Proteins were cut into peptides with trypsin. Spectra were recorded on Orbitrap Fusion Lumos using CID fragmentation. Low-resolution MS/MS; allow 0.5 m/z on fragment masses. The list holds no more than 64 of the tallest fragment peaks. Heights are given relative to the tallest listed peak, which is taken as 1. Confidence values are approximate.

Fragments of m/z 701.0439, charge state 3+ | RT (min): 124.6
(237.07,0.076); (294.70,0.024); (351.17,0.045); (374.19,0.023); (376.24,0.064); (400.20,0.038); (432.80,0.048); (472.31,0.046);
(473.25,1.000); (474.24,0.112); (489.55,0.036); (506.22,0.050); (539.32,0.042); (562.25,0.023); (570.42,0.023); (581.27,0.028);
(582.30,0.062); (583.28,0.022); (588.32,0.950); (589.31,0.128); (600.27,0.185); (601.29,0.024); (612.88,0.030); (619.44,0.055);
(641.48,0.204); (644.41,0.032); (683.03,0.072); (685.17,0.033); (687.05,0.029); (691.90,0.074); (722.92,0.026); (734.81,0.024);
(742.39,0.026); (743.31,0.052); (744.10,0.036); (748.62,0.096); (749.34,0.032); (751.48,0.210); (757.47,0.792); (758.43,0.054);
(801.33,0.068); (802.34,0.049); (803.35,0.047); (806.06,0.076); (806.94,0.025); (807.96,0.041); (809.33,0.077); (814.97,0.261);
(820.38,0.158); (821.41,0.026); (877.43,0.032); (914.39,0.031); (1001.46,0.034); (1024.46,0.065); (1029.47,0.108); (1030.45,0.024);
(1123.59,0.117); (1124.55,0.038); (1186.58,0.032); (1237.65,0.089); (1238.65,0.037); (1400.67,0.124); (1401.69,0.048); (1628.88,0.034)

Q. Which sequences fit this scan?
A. ITGQSLGYGFVNYIDPK(+229.16)
Estimated probability: 0.99

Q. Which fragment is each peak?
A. 294.70 -> y3^2+, 351.17 -> y4^2+, 376.24 -> y1, 400.20 -> b4, 432.80 -> y5^2+, 473.25 -> y2, 474.24 -> y2 isotope, 539.32 -> y7^2+, 562.25 -> b11^2+, 582.30 -> b6-H2O, 588.32 -> y3, 589.31 -> y3 isotope, 600.27 -> b6, 601.29 -> b6 isotope, 612.88 -> y8^2+, 619.44 -> b12^2+, 641.48 -> y9^2+, 691.90 -> b13-H2O^2+, 722.92 -> y10^2+, 742.39 -> y11-H2O^2+, 748.62 -> b14-H2O^2+, 751.48 -> y11^2+, 757.47 -> b14^2+, 807.96 -> y12^2+, 814.97 -> b15^2+, 820.38 -> b8, 821.41 -> b8 isotope, 877.43 -> b9, 1024.46 -> b10, 1123.59 -> b11, 1124.55 -> b11 isotope, 1237.65 -> b12, 1238.65 -> b12 isotope, 1400.67 -> b13, 1401.69 -> b13 isotope, 1628.88 -> b15

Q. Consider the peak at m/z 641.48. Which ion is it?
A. m/z 641.48 is due to y9^2+, that is, the last 9 residues (GFVNYIDPK), charge 2+.

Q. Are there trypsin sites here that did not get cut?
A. It has none.

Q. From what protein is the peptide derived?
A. ELAV-like protein 4 (ELAVL4, P26378), residues 87 to 103 (shared; other genes: 1).

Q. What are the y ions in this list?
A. y1, y2, y3, y4, y5, y7, y8, y9, y10, y11 and y12.